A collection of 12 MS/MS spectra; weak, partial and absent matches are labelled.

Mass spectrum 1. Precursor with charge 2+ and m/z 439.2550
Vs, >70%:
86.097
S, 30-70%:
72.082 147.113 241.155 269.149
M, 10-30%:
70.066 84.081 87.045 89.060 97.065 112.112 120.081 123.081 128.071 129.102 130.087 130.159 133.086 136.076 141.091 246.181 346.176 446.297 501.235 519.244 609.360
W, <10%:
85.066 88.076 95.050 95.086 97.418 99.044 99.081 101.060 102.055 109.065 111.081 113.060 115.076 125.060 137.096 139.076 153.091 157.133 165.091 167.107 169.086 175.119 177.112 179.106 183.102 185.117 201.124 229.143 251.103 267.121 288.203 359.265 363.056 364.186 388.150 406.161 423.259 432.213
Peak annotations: y(1) at 147.113; y(2) at 246.181; y(3) at 359.265; y(4) at 446.297; y(5) at 609.360; b(2) at 269.149; b(3) at 432.213; b(4) at 519.244; y(1)-H2O at 129.102; y(1)-NH3 at 130.087; b(4)-H2O at 501.235; a(1) at 112.112; a(2) at 241.155; int(SL) at 201.124; int(YS) at 251.103; int(YSL-H2O) at 346.176; int(YSL) at 364.186; imm(V) at 72.082; imm(K-NH3) at 84.081; imm(L/I) at 86.097; imm(E) at 102.055; imm(Y) at 136.076
Best hit: [Delta:H(2)C(2)]-LEYSLVK - high, 90%
Precursor neutral mass: 876.495 Da

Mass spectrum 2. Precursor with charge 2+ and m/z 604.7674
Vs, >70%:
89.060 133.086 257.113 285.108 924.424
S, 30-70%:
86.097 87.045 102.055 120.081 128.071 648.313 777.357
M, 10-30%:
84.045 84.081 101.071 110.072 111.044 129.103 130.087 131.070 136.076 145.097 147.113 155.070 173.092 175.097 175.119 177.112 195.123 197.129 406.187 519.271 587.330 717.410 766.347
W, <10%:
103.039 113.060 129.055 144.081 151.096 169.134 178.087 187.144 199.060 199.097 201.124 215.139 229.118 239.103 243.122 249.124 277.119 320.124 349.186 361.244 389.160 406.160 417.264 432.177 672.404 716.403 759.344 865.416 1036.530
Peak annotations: y(1) at 175.119; y(3) at 406.187; y(4) at 519.271; y(5) at 648.313; y(6) at 777.357; y(7) at 924.424; b(2) at 285.108; b(3) at 432.177; y(3)-NH3 at 389.160; y(6)-H2O at 759.344; a(1) at 128.071; a(2) at 257.113; int(EF-CO) at 249.124; int(EF) at 277.119; int(EFE) at 406.160; imm(E-H2O) at 84.045; imm(L/I) at 86.097; imm(E) at 102.055; imm(F) at 120.081
Best hit: [Delta:H(2)C(2)]-EEFEEIC[Carbamidomethyl]AR - high, 90%
Precursor neutral mass: 1207.520 Da

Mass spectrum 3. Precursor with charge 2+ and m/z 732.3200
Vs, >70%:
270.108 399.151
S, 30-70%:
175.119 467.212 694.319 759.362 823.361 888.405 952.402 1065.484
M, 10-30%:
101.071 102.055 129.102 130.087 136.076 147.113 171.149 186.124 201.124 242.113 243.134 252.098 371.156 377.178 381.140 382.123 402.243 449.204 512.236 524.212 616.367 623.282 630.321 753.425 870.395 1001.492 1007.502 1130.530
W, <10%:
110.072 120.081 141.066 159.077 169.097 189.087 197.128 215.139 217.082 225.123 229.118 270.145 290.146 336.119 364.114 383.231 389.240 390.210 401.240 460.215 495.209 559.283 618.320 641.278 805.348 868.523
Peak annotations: y(1) at 175.119; y(2) at 290.146; y(3) at 377.178; y(4) at 524.212; y(5) at 623.282; y(6) at 694.319; y(7) at 823.361; y(8) at 952.402; y(9) at 1065.484; b(2) at 270.108; b(3) at 399.151; b(4) at 512.236; b(5) at 641.278; y(4)-CH4SO at 460.215; y(5)-CH4SO at 559.283; y(6)-CH4SO at 630.321; y(7)-CH4SO at 759.362; y(7)-H2O at 805.348; y(8)-CH4SO at 888.405; y(9)-CH4SO at 1001.492; y(10)-CH4SO at 1130.530; b(2)-H2O at 252.098; b(3)-H2O at 381.140; b(3)-NH3 at 382.123; b(4)-NH3 at 495.209; a(2) at 242.113; a(3) at 371.156; int(EL-CO) at 215.139; int(EL-H2O) at 225.123; int(EL) at 243.134; imm(E) at 102.055
Best hit: [Delta:H(2)C(2)]-ENELEEAVM[Oxidation]SDR - high, 85%
Precursor neutral mass: 1462.625 Da

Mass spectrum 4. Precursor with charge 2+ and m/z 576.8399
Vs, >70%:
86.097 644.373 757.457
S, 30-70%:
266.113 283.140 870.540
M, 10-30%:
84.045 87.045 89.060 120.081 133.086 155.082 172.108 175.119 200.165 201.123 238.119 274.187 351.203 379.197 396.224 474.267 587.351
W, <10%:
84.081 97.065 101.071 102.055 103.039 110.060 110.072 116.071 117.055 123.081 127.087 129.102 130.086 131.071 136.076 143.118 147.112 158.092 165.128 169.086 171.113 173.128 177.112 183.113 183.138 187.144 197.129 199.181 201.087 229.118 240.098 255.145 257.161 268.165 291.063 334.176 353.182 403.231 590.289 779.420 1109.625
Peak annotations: y(1) at 175.119; y(2) at 274.187; y(3) at 403.231; y(4) at 474.267; y(5) at 587.351; y(6) at 644.373; y(7) at 757.457; y(8) at 870.540; b(1) at 155.082; b(2) at 283.140; b(3) at 396.224; y(1)-NH3 at 158.092; y(2)-NH3 at 257.161; b(2)-NH3 at 266.113; b(3)-NH3 at 379.197; a(1) at 127.087; a(2) at 255.145; int(IG-CO) at 143.118; int(IG) at 171.113; int(AE) at 201.087; int(EV-CO) at 201.123; int(EV) at 229.118; imm(E-H2O) at 84.045; imm(L/I) at 86.097; imm(Q) at 101.071; imm(E) at 102.055
Best hit: [Delta:H(2)C(2)]-QQIIGLAEVR - high, 90%
Precursor neutral mass: 1151.665 Da

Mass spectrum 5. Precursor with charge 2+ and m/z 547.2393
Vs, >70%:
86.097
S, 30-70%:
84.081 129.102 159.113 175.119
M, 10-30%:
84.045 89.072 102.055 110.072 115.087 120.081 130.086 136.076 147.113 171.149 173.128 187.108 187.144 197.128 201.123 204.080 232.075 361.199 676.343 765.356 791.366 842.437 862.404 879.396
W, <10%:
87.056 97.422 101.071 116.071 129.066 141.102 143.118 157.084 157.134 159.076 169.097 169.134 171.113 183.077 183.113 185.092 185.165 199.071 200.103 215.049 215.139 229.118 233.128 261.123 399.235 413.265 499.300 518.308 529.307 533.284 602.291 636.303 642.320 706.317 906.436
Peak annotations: y(1) at 175.119; y(4) at 533.284; y(5) at 676.343; y(6) at 791.366; y(7) at 862.404; b(2) at 232.075; a(2) at 204.080
Best hit: AC[Carbamidomethyl]ADE[Methyl]WTAR - low, 40%
Precursor neutral mass: 1092.464 Da

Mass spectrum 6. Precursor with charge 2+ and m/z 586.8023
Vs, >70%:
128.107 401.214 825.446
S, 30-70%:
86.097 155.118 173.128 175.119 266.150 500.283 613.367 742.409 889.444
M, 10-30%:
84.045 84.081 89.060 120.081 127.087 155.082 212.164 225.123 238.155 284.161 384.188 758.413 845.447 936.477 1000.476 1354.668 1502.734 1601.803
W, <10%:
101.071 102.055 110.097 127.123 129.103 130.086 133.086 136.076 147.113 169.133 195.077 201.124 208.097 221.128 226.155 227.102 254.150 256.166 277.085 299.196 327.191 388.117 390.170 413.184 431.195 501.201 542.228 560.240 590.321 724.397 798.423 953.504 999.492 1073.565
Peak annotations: y(1) at 175.119; y(3) at 401.214; y(4) at 500.283; y(5) at 613.367; y(6) at 742.409; y(7) at 889.444; b(2) at 284.161; b(3) at 431.195; b(4) at 560.240; y(3)-NH3 at 384.188; y(6)-H2O at 724.397; y(7)-CH4SO at 825.446; y(8)-CH4SO at 953.504; y(8)-H2O at 999.492; y(8)-NH3 at 1000.476; b(2)-H2O at 266.150; b(3)-H2O at 413.184; b(4)-H2O at 542.228; a(1) at 128.107; a(2) at 256.166; int(PE) at 227.102; int(M[Oxidation]E) at 277.085; int(M[Oxidation]EL) at 390.170; imm(E-H2O) at 84.045; imm(L/I) at 86.097; imm(Q) at 101.071; imm(E) at 102.055
Best hit: [Acetyl]-LQM[Oxidation]ELVPER - high, 90%
Precursor neutral mass: 1171.590 Da

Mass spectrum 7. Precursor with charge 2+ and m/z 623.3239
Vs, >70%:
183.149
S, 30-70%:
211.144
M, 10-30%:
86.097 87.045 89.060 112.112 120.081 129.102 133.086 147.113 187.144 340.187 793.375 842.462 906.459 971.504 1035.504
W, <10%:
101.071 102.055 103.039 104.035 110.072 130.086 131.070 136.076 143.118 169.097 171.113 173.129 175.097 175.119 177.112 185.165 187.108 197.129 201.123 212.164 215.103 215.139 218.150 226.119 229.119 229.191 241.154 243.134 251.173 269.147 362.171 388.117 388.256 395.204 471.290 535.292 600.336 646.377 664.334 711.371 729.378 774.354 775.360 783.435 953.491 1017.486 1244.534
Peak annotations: y(1) at 147.113; y(3) at 388.256; y(4) at 535.292; y(5) at 664.334; y(6) at 793.375; y(7) at 906.459; y(8) at 1035.504; b(2) at 211.144; b(3) at 340.187; y(1)-H2O at 129.102; y(1)-NH3 at 130.086; y(4)-CH4SO at 471.290; y(5)-CH4SO at 600.336; y(6)-CH4SO at 729.378; y(6)-H2O at 775.360; y(7)-CH4SO at 842.462; y(8)-CH4SO at 971.504; y(8)-H2O at 1017.486; a(2) at 183.149; int(LE-CO) at 215.139; int(LE) at 243.134; imm(L/I) at 86.097; imm(Q) at 101.071; imm(E) at 102.055
Best hit: [Delta:H(2)C(2)]-ALEIEEM[Oxidation]QLK - moderate, 80%
Precursor neutral mass: 1244.633 Da

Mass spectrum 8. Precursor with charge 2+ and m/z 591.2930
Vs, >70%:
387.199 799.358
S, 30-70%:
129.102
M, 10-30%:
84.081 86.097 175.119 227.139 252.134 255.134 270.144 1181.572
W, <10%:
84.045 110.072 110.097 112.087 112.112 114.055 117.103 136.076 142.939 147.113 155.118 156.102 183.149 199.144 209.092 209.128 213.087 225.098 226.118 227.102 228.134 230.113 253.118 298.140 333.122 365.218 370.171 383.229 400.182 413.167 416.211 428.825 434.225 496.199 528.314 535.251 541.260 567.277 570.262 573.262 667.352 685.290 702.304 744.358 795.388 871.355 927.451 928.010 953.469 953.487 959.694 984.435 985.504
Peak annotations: y(1) at 175.119; y(3) at 387.199; y(5) at 573.262; y(6) at 702.304; y(7) at 799.358; y(7)(2+) at 400.182; y(8) at 927.451; b(2) at 255.134; b(3) at 383.229; b(7) at 795.388; y(3)-NH3 at 370.171; b(3)-H2O at 365.218; a(1) at 112.112; a(2) at 227.139; prec at 1181.572; int(PE-H2O) at 209.092; int(DP) at 213.087; int(PE) at 227.102; int(PEA) at 298.140; int(PEAD) at 413.167; imm(E-H2O) at 84.045; imm(K-NH3) at 84.081; imm(L/I) at 86.097; imm(R-NH3) at 112.087
Best hit: [Delta:H(2)C(2)]-IDKPEADPDR - high, 85%
Precursor neutral mass: 1180.571 Da

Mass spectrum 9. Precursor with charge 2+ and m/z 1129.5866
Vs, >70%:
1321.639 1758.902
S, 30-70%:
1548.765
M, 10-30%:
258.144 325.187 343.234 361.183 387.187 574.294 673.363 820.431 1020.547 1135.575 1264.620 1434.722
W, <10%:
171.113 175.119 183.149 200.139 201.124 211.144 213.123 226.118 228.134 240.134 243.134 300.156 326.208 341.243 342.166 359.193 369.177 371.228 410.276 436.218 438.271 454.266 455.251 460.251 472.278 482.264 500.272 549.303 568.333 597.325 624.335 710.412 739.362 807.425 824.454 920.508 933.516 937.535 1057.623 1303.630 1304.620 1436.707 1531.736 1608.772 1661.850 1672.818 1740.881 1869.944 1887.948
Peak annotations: -
Best hit: none found
Precursor neutral mass: 2257.159 Da

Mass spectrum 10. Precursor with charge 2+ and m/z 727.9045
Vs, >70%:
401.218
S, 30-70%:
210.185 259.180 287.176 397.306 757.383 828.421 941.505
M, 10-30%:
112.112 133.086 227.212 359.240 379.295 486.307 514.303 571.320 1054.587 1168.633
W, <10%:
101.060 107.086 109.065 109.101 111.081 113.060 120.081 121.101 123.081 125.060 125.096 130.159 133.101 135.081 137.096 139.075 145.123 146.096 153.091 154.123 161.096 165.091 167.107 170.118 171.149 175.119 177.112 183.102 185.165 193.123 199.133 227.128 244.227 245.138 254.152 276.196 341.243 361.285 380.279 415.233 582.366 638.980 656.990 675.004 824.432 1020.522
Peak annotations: y(1) at 175.119; y(3) at 359.240; y(5) at 571.320; y(7) at 757.383; y(8) at 828.421; y(9) at 941.505; y(10) at 1054.587; y(11) at 1168.633; b(2) at 287.176; b(3) at 401.218; b(4) at 514.303; a(1) at 146.096; a(2) at 259.180; a(4) at 486.307; imm(F) at 120.081
Best hit: [Delta:H(2)C(2)]-FLNLIAGEPDIAR - high, 85%
Precursor neutral mass: 1453.794 Da

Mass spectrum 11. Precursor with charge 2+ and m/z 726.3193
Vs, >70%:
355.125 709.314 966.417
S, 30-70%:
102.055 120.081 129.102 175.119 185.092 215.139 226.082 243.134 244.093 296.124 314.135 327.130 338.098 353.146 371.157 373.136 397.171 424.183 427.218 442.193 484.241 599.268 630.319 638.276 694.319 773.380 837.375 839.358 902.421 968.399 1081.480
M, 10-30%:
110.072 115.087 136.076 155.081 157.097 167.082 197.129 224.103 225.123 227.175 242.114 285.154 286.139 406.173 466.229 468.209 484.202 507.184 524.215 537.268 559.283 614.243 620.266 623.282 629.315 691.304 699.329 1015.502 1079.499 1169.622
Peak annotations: y(1) at 175.119; y(4) at 524.215; y(5) at 623.282; y(6) at 694.319; y(7) at 837.375; y(8) at 966.417; y(9) at 1079.499; b(2) at 244.093; b(3) at 373.136; y(4)-NH3 at 507.184; y(5)-CH4SO at 559.283; y(6)-CH4SO at 630.319; y(7)-CH4SO at 773.380; y(8)-CH4SO at 902.421; y(9)-CH4SO at 1015.502; b(2)-H2O at 226.082; b(3)-H2O at 355.125; b(4)-H2O at 468.209; a(1) at 102.055
Best hit: ENELEE[Methyl]AVM[Oxidation]SDR - high, 90%
Precursor neutral mass: 1450.624 Da

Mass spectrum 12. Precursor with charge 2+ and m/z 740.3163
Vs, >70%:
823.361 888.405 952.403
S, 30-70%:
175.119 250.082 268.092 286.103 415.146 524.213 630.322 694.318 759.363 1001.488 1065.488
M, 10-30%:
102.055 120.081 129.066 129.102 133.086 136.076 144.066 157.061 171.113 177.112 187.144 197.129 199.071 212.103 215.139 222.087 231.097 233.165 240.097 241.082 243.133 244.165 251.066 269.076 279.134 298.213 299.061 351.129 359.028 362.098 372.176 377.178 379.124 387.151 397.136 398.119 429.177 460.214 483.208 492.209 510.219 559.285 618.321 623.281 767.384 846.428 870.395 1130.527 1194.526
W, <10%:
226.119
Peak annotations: y(1) at 175.119; y(3) at 377.178; y(4) at 524.213; y(5) at 623.281; y(6) at 694.318; y(7) at 823.361; y(8) at 952.403; y(9) at 1065.488; y(10) at 1194.526; b(2) at 286.103; b(3) at 415.146; y(4)-CH4SO at 460.214; y(5)-CH4SO at 559.285; y(6)-CH4SO at 630.322; y(7)-CH4SO at 759.363; y(8)-CH4SO at 888.405; y(9)-CH4SO at 1001.488; y(10)-CH4SO at 1130.527; b(2)-H2O at 268.092; b(2)-NH3 at 269.076; b(3)-H2O at 397.136; b(3)-NH3 at 398.119; b(4)-H2O at 510.219; a(1) at 144.066; a(3) at 387.151; int(AV) at 171.113; int(EL-CO) at 215.139; int(EL) at 243.133; int(ELE) at 372.176; imm(E) at 102.055
Best hit: [Acetyl]-ENELEEAVM[Oxidation]SDR - moderate, 65%
Precursor neutral mass: 1478.618 Da

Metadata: The proteins had been digested by trypsin. Instrument used: Q Exactive. Fragment peaks have been charge-reduced to 1+ wherever their charge could be determined.